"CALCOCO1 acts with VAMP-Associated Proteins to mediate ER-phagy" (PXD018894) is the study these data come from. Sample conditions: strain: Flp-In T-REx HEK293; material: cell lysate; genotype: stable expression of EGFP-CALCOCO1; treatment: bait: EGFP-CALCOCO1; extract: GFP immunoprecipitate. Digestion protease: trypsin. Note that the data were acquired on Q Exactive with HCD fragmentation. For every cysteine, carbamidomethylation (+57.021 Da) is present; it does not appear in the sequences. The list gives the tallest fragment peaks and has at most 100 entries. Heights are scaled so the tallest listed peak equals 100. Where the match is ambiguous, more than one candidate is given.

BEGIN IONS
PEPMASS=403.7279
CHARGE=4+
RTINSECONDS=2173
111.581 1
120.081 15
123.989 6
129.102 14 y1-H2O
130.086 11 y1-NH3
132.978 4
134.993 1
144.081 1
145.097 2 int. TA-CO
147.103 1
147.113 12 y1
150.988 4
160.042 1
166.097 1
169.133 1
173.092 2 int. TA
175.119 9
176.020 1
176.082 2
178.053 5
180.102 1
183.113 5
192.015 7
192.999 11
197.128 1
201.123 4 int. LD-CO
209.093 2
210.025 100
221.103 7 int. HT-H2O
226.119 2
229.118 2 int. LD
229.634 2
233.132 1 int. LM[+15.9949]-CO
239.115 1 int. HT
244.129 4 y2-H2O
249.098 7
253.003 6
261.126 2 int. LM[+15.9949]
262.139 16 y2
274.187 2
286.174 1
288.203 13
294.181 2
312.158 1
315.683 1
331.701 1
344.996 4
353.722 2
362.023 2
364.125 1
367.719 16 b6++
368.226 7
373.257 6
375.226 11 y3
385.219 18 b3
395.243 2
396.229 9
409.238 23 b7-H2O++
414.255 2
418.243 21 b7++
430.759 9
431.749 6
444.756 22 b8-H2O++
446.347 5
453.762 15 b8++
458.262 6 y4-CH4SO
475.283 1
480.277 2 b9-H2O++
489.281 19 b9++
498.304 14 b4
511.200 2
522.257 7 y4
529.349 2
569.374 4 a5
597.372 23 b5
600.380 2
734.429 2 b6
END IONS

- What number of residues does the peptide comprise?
  Its length is 14 residues.

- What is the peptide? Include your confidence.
  RLDLVHTAALM[+15.9949]LDK [0.99]

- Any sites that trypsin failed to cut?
  Yes, 1: after R1.

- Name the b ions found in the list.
  b3, b4, b5, b6, b7, b8 and b9.

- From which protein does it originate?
  U5 small nuclear ribonucleoprotein 200 kDa helicase (SNRNP200, O75643), residues 953 to 966.

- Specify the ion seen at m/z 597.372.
  m/z 597.372 is b5: the first 5 residues (RLDLV), charge 1+.